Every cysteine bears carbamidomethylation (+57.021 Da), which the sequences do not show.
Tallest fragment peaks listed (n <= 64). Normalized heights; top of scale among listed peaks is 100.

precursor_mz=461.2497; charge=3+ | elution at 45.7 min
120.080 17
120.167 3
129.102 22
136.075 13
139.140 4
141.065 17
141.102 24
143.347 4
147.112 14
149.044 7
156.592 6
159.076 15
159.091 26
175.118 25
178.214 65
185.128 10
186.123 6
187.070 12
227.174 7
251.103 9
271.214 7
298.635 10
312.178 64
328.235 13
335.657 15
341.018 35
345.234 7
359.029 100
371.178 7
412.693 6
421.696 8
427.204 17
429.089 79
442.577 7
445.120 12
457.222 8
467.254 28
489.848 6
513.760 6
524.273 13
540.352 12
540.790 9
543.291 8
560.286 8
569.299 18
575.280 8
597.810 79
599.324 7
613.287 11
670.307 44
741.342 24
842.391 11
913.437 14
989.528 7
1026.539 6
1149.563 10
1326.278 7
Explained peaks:
y1+	175.118
y2+	312.178
y2++	156.592
y3+	427.204
y4+	613.287
y5+	670.307
y5++	335.657
y6+	741.342
y6++	371.178
y7+	842.391
y7++	421.696
y8+	913.437
y8++	457.222
y9++	513.760
b4+	540.352
y4-NH3++	298.635
y7-H2O++	412.693
a2+	328.235
imm W	159.091
Putative peptide: K[GG]ILATAGWDHR
Probability: 0.99
Monoisotopic mass: 1380.7262 Da
Precursor error: +0.8 ppm
Cleavages seen: 9 of 10
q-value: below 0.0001
Protein match: Guanine nucleotide-binding protein subunit beta-like protein 1 (GNB1L, Q9BYB4)
Protein's organism: Homo sapiens
Neutral mass: 1380.727 Da
Residues the ladder does not order: K1-I2

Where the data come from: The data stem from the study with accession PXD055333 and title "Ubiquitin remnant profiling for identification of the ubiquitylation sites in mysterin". This one is from Homo sapiens. Conditions of this sample: strain: HEK293T; material: cells; genotype: mysterin RZ finger mutant (H4509A) overexpression; extract: K-ε-GG ubiquitin remnant peptide enrichment. Proteolysis was carried out with trypsin. Acquired on Orbitrap Fusion Lumos with HCD.